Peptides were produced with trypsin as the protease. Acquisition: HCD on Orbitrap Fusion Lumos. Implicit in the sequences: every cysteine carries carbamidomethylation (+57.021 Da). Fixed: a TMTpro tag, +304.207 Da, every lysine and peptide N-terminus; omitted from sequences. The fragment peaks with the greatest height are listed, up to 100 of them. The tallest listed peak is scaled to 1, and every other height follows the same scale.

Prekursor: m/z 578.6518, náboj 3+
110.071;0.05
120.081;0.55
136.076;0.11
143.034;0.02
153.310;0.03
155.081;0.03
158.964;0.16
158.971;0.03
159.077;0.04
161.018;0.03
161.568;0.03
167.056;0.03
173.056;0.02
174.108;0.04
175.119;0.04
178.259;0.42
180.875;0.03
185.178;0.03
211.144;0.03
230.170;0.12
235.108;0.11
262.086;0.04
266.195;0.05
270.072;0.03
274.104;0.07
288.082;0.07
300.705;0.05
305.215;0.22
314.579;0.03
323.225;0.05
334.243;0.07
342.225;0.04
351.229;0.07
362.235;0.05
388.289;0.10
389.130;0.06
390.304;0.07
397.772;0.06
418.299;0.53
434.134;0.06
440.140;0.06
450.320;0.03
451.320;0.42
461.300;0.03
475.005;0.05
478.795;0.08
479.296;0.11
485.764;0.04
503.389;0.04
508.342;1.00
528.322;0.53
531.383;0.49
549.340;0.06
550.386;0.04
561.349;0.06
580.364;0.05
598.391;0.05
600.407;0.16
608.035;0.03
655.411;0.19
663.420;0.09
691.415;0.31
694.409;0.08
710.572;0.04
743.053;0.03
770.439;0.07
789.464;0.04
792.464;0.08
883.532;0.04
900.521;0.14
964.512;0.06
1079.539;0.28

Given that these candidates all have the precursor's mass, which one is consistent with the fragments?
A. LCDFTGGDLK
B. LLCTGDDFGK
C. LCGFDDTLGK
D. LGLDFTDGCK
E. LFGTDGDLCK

Option B. Match counts for b and y ions: 2 for A, 10 for B, 3 for C, 2 for D and 2 for E.

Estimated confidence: 99%
Fragment matches:
451.320 y1
508.342 y2
655.411 y3
770.439 y4
418.299 b1
531.383 b2
691.415 b3
792.464 b4
964.512 b6
1079.539 b7
390.304 a1
503.389 a2
663.420 a3
159.077 int(TG)
173.056 int(GD)
262.086 int(CT)
274.104 int(TGD)
288.082 int(GDD)
389.130 int(TGDD)
434.134 int(CTGD)
120.081 Imm-F
305.215 intact tag